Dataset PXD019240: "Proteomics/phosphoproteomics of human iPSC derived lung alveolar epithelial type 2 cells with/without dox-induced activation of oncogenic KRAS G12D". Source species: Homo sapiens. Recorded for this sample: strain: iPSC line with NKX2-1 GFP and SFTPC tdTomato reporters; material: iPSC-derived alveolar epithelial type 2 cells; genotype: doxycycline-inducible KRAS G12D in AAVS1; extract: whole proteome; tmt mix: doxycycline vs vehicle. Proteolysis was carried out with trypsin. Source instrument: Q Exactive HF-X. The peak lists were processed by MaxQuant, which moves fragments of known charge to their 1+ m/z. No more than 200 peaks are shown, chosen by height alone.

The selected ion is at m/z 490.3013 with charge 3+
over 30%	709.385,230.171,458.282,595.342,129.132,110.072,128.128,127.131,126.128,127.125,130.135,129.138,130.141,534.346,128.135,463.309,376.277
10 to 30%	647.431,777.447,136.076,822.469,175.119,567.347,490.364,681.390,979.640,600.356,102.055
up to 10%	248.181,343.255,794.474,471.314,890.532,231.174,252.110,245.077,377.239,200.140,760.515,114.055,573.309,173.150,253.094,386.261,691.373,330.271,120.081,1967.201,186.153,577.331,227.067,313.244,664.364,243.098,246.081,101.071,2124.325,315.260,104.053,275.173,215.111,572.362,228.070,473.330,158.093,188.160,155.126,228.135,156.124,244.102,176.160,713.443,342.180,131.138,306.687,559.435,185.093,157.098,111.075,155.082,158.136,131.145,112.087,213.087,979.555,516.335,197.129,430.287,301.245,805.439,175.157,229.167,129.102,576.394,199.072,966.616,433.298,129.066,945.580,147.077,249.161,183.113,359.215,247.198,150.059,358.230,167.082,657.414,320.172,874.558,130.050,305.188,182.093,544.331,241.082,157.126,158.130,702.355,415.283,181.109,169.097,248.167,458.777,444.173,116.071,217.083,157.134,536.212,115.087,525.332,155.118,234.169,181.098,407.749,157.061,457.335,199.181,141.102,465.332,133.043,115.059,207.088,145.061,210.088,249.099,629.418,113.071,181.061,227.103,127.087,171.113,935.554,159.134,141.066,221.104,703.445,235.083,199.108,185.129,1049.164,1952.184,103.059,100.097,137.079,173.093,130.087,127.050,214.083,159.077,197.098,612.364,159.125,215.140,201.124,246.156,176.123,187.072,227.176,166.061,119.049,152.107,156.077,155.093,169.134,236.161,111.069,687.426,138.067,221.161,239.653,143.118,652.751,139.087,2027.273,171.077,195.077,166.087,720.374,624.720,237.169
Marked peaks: 376.277 -> y1, 463.309 -> y2, 534.346 -> y3, 647.431 -> y4, 760.515 -> y5, 874.558 -> y6, 458.282 -> b1, 595.342 -> b2, 709.385 -> b3, 822.469 -> b4, 935.554 -> b5, 516.335 -> y3-H2O, 629.418 -> y4-H2O, 577.331 -> b2-H2O, 691.373 -> b3-H2O, 805.439 -> b4-NH3, 430.287 -> a1, 567.347 -> a2, 681.390 -> a3, 794.474 -> a4, 141.066 -> AS-H2O internal, 157.134 -> LA-CO internal, 159.077 -> AS internal, 185.129 -> LA internal, 199.181 -> LL-CO internal, 200.140 -> NL-CO internal, 227.176 -> LL internal, 228.135 -> NL internal, 252.110 -> HN internal, 110.072 -> H immonium, 230.171 -> whole tag, 126.128 -> tag reporter, 127.125 -> tag reporter, 127.131 -> tag reporter, 128.128 -> tag reporter, 128.135 -> tag reporter, 129.132 -> tag reporter, 129.138 -> tag reporter, 130.135 -> tag reporter, 130.141 -> tag reporter, 131.138 -> tag reporter, 131.145 -> tag reporter, 111.075 -> H immonium iso1, 231.174 -> whole tag iso1
Candidates, best first:
- [TMT6plex]-K[Succinyl]HNLLASK[TMT6plex] (prob. 0.90)
PTMs: a TMT 6/10/11-plex tag on the N-terminus, succinylation on K1 and a TMT 6/10/11-plex tag on K8; Calculated monoisotopic mass: 1467.8815 Da; Error: +0.4 ppm; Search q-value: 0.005; Protein's organism: Homo sapiens